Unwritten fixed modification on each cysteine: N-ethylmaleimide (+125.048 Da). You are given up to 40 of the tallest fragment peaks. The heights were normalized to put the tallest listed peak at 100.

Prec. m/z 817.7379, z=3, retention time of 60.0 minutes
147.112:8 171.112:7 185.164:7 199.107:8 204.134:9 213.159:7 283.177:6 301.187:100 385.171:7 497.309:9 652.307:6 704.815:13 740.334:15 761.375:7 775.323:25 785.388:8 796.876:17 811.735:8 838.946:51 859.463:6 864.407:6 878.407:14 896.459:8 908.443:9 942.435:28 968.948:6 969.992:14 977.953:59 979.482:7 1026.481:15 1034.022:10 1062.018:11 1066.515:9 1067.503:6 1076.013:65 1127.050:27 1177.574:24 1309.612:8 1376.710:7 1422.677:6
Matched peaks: 147.112 y1; 204.134 y2; 301.187 y3; 497.309 y5; 859.463 y8; 838.946 y15^2; 896.459 y16^2; 969.992 y17^2; 1034.022 y18^2; 1127.050 y20^2; 1177.574 y21^2; 785.388 y21^3; 199.107 b2; 385.171 b4; 775.323 b7; 704.815 b12^2; 740.334 b13^2; 796.876 b14^2; 878.407 b15^2; 942.435 b16^2; 977.953 b17^2; 1026.481 b18^2; 1076.013 b19^2; 283.177 y3-18; 968.948 b17-18^2; 1067.503 b19-17^2; 171.112 a2; 811.735 p-18^3
Ranked matches: {"PTGEQFDPNRHEALYQAPVPGK": 0.99}
PTMs: none; Share of listed intensity explained: 86%; Bond coverage: 16 of 21; Observed mass: 2450.192 Da; Cleavage: one end was not made by the enzyme; Order not shown by the fragments: G3-E4, P8-E12

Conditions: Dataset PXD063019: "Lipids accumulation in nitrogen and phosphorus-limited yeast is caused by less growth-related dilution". The study covers Yarrowia lipolytica and Rhodotorula toruloides. The sample: strain: IFO0880; material: cells; method: label-free data-dependent acquisition, Orbitrap Fusion Lumos. Enzyme: trypsin. Dissociation method: HCD.